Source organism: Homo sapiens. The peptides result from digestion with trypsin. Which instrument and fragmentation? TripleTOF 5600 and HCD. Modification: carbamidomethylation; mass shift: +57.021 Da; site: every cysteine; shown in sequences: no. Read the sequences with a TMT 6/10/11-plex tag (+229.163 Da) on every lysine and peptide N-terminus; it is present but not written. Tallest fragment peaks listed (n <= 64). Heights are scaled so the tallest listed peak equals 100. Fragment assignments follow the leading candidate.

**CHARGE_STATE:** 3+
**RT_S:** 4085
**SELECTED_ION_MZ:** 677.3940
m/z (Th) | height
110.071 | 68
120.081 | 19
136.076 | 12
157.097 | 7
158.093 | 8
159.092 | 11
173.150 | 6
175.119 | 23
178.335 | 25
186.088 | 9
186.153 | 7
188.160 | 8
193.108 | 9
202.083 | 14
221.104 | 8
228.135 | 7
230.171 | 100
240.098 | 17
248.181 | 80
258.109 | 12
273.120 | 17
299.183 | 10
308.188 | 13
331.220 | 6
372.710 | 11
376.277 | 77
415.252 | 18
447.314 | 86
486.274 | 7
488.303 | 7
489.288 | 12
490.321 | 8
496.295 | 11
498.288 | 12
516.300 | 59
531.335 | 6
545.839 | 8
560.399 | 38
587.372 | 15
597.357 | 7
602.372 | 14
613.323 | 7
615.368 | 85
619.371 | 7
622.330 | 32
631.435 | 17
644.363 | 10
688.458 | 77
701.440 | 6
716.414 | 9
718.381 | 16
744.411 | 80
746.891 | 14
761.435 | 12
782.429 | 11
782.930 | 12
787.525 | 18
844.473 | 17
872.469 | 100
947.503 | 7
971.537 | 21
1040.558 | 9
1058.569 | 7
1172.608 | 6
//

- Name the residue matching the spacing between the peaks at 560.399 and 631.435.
  A gap of 71.036 fits alanine (A), residue mass 71.037.

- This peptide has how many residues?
  16 amino acid residues.

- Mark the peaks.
  376.277 (y1 +K) | 447.314 (y2 +A) | 560.399 (y3 +L) | 631.435 (y4 +A) | 688.458 (y5 +G) | 787.525 (y6 +V) | 415.252 (b2 +GQ) | 516.300 (b3 +T) | 615.368 (b4 +V) | 744.411 (b5 +E) | 872.469 (b6 +Q) | 971.537 (b7 +V) | 1058.569 (b8 +S) | 1172.608 (b9 +N) | 498.288 (b3-H2O) | 597.357 (b4-H2O) | 1040.558 (b8-H2O) | 488.303 (a3) | 587.372 (a4) | 716.414 (a5) | 844.473 (a6) | 157.097 (int. VG) | 158.093 (int. NA-CO) | 186.088 (int. NA) | 202.083 (int. SN) | 228.135 (int. QV) | 240.098 (int. EQ-H2O) | 258.109 (int. EQ) | 273.120 (int. SNA) | 230.171 (tag ion)

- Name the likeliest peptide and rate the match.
  1) GQTVEQVSNAVGALAK [0.99]

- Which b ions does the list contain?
  b2, b3, b4, b5, b6, b7, b8 and b9.

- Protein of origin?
  Myosin-2 (MYH2, Q9UKX2), residues 417 to 432.